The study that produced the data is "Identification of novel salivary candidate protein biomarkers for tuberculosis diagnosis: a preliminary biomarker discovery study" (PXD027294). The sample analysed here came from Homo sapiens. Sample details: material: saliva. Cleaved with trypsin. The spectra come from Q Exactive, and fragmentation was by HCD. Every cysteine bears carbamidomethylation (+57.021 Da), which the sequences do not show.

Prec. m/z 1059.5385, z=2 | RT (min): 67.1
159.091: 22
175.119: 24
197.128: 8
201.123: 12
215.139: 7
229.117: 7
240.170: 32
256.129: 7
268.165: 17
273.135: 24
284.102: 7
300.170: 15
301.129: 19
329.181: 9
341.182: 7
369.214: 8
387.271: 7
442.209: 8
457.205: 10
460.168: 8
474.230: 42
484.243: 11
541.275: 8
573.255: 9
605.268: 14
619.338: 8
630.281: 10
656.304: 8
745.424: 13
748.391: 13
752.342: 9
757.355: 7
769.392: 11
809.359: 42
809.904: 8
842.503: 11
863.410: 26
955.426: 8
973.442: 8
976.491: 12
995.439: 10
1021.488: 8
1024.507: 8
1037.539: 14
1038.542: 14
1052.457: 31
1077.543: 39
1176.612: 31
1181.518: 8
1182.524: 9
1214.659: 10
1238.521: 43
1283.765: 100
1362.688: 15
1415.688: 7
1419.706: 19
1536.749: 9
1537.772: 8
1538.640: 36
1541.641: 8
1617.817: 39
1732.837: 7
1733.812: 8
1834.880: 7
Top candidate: K(+43.01)LTDPTGWVTIDENTGSIK
Match probability: 80%
Also possible: (+43.01)-KLTDPTGWVTIDENTGSIK, 10%
Protein match: Desmocollin-2 (DSC2, Q02487)
Peak labels, assuming the first: 159.091 immonium W; 256.129 internal-PTG; 268.165 b2-17; 369.214 b3-17; 442.209 internal-PTGW; 460.168 internal-DENT; 484.243 b4-17; 541.275 internal-PTGWV; 619.338 y6; 748.391 y7; 863.410 y8; 976.491 y9; 1024.507 b9-17; 1077.543 y10; 1176.612 y11; 1362.688 y12; 1419.706 y13; 1617.817 y15; 1732.837 y16